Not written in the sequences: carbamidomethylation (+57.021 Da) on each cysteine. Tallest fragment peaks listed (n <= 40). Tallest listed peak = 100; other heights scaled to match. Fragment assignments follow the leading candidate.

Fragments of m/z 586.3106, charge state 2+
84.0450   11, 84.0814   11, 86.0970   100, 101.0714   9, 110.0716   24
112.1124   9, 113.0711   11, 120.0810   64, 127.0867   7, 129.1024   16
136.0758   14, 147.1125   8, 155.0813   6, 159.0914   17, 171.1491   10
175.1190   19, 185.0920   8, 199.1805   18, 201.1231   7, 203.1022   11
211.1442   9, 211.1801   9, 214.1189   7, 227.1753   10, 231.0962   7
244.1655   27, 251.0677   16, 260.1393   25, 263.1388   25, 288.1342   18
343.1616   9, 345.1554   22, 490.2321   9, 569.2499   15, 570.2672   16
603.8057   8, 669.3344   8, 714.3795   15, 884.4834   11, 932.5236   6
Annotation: 147.1125 y(1), 244.1655 y(2), 714.3795 y(7), 884.4834 y(9), 288.1342 b(2), 345.1554 b(3), 129.1024 y(1)-H2O, 113.0711 a(1), 260.1393 a(2), 343.1616 IGGD internal, 84.0450 Imm-Q-NH3, 84.0814 Imm-K-NH3, 86.0970 Imm-L/I, 101.0714 Imm-Q, 120.0810 Imm-F
Putative peptide: [+26.0157]-NFGIGGDIQPK
Match confidence: high
Precursor mass error: +2.8 ppm; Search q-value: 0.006

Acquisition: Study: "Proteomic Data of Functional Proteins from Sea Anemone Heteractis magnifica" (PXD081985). Tissue lysed in urea buffer with protease inhibitors, 10 kDa ultrafiltration, TCEP reduction, iodoacetamide alkylation, acetone precipitation, trypsin digestion, C18 desalting; Easy-nanoLC 1200 with Q Exactive Plus, positive mode, HCD data-dependent acquisition. Sample conditions: organism: Heteractis magnifica; material: tentacle tissue. Peptides were produced with trypsin as the protease. MS2 fragmentation method: HCD.